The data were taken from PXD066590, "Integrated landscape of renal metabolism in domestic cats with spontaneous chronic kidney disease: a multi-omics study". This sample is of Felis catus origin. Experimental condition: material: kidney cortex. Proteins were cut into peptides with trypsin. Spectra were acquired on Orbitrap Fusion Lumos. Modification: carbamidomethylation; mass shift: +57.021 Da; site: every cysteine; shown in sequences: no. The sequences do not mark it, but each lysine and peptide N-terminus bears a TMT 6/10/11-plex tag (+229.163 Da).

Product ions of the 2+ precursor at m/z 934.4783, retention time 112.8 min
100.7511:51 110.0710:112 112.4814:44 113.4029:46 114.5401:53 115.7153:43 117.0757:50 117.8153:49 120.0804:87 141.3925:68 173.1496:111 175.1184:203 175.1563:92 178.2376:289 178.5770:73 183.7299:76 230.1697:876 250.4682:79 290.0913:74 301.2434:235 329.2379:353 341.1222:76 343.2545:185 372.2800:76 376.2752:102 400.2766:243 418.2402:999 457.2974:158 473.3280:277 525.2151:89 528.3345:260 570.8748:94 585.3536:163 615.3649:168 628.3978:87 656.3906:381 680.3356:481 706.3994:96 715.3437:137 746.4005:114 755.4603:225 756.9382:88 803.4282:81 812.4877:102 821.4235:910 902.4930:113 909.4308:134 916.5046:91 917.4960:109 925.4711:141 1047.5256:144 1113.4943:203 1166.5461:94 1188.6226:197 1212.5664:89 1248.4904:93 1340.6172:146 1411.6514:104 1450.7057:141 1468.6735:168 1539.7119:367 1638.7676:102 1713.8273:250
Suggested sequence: VAGAGAVGFGGDFDGVSR (prob. 0.99)
Elemental formula: C79[13C]4H127N22[15N]O26
Monoisotopic mass: 1866.9427 Da
Backbone bonds with an ion: 11 of 17
Precursor neutral mass: 1866.942 Da
Residues the ladder does not order: F9-D12, F13-D14, G15-S17
Explained peaks: {"120.08": "F immonium", "175.12": "y(1)", "230.17": "tag ion", "301.24": "a(1)", "329.24": "b(1)", "372.28": "a(2)", "400.28": "b(2)", "418.24": "y(4)", "457.30": "b(3)", "528.33": "b(4)", "585.35": "b(5)", "628.40": "a(6)", "656.39": "b(6)", "680.34": "y(6)", "755.46": "b(7)", "812.49": "b(8)", "925.47": "parent-H2O^2", "1113.49": "y(11)", "1188.62": "b(12)", "1212.57": "y(12)", "1340.62": "y(14)", "1411.65": "y(15)", "1450.71": "b(14)", "1468.67": "y(16)", "1539.71": "y(17)"}